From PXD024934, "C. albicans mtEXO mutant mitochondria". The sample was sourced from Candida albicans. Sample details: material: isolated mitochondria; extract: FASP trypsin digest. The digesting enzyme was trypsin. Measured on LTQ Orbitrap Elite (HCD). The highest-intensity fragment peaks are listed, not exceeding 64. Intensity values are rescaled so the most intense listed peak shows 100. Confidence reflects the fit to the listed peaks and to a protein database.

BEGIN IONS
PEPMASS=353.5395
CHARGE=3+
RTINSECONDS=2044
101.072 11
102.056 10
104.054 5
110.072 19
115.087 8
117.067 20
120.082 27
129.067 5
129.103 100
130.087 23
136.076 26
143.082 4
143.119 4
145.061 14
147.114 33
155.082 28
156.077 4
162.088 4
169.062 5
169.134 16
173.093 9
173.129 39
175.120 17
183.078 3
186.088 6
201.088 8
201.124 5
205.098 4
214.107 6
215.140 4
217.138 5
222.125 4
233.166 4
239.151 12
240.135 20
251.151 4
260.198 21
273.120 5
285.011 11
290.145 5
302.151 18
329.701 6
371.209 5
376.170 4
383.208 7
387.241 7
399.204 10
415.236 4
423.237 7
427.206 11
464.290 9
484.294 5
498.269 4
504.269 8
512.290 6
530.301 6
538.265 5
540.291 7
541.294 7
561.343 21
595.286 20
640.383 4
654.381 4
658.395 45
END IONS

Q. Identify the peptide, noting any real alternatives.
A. SGQKPPGFIK - 99%

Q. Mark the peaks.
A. 101.072: Q immonium, 117.067: a2, 120.082: F immonium, 129.103: y1-H2O, 130.087: y1-NH3, 145.061: b2, 147.114: y1, 260.198: y2, 273.120: b3, 302.151: int PGF, 329.701: y6++, 383.208: b4-H2O, 399.204: int PPGF, 415.236: int PGFI, 464.290: y4, 498.269: b5, 512.290: int PPGFI, 561.343: y5, 658.395: y6

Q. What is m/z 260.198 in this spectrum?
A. The ion y2 gives the peak at m/z 260.198; it corresponds to the last 2 residues (IK), charge 1+.

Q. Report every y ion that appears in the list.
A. y1, y2, y4, y5 and y6.

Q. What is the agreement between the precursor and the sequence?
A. The error is +4.4 ppm, given a calculated m/z of 353.5380.

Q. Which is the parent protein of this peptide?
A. Mitochondrial thiamine pyrophosphate carrier 1 (SFC1, A0A1D8PNY6), residues 44 to 53.